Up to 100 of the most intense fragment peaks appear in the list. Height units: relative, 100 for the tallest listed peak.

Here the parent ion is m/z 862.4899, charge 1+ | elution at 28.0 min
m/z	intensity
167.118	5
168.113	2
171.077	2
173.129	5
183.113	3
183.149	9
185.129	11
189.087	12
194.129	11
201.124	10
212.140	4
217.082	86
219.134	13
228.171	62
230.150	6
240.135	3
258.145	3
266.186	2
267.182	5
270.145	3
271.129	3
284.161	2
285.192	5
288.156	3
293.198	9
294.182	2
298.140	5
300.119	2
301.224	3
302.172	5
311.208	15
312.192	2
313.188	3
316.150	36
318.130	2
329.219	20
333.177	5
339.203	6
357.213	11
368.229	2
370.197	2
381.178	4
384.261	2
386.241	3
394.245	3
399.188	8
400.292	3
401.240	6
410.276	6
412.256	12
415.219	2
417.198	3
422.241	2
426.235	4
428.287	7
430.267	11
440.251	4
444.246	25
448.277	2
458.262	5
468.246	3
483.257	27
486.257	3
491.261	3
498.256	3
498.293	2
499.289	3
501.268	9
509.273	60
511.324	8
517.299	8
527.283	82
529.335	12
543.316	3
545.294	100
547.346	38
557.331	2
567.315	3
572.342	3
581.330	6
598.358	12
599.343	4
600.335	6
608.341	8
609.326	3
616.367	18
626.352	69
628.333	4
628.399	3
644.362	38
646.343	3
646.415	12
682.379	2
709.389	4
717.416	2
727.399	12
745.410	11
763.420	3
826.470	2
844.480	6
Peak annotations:
a2 189.087
y2-H2O 201.124
KT-H2O internal 212.140
b2 217.082
y2 219.134
VK internal 228.171
KT internal 230.150
TVT-H2O internal 284.161
a3 288.156
TVT internal 302.172
VKT-H2O internal 311.208
b3 316.150
VKT internal 329.219
EVK-H2O internal 339.203
EVK internal 357.213
y4-H2O 401.240
b4-H2O 426.235
VKTV internal 428.287
KTVT internal 430.267
b4 444.246
EVKT internal 458.262
a5 517.299
b5-H2O 527.283
y5-H2O 529.335
b5 545.294
y5 547.346
a6 616.367
b6-H2O 626.352
y6-H2O 628.399
b6 644.362
y6 646.415
a7 717.416
b7-H2O 727.399
b7 745.410
precursor-H2O 844.480
ID: SEVKTVTV, very strong
Chemical formula: C37H67N9O14; Calculated monoisotopic mass: 861.4807 Da; Precursor error: +2.2 ppm; Share of listed intensity explained: 69%; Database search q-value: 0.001; Precursor neutral mass: 861.483 Da

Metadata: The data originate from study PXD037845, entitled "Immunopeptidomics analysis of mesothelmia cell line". The sample material stems from Homo sapiens. HLA class I immunopeptidome of a patient-derived epithelioid mesothelioma cell line, explored to find candidate tumor antigens (cancer testis antigens, endogenous retrovirus-derived and modified peptides) for vaccines. HLA-I peptides were immunoprecipitated from one cell line and fractionated into 10 pooled RP-HPLC fractions, each analysed by LC-MS/MS. Take into account that no protease digestion was applied to these peptides. The experiment used Orbitrap Fusion as its mass spectrometer.